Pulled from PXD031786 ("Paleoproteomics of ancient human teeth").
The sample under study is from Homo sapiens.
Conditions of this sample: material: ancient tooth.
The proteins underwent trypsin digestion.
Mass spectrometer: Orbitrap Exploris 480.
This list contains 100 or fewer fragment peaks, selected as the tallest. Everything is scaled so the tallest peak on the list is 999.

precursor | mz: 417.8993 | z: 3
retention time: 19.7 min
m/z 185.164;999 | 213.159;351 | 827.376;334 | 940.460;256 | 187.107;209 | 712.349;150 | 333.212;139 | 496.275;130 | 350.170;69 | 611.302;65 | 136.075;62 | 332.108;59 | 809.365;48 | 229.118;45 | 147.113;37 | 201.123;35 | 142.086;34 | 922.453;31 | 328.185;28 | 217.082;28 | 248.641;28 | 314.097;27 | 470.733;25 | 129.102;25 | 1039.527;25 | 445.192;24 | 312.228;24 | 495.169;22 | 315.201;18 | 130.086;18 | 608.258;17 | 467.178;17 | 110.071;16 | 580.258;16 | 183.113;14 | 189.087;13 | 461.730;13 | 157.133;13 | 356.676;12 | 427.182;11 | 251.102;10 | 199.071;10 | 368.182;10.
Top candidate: VLVLDTDYK[Carboxymethyl]K
Confidence in the match: favoured, 75%
Not ruled out: none of these (outside chance, 25%)
Annotation:
mz,ion
129.102,y1-H2O
130.086,y1-NH3
136.075,Imm-Y
147.113,y1
185.164,a2
189.087,int. DT-CO
199.071,int. DT-H2O
201.123,int. LD-CO
213.159,b2
217.082,int. DT
229.118,int. LD
248.641,y3^2+
312.228,b3
314.097,int. DTD-H2O
315.201,y2-H2O
328.185,int. VLD
332.108,int. DTD
333.212,y2
350.170,int. YK[Carboxymethyl]
356.676,y5^2+
445.192,int. LDTD
461.730,y7-H2O^2+
470.733,y7^2+
495.169,int. DTDY
496.275,y3
611.302,y4
712.349,y5
809.365,y6-H2O
827.376,y6
922.453,y7-H2O
940.460,y7
1039.527,y8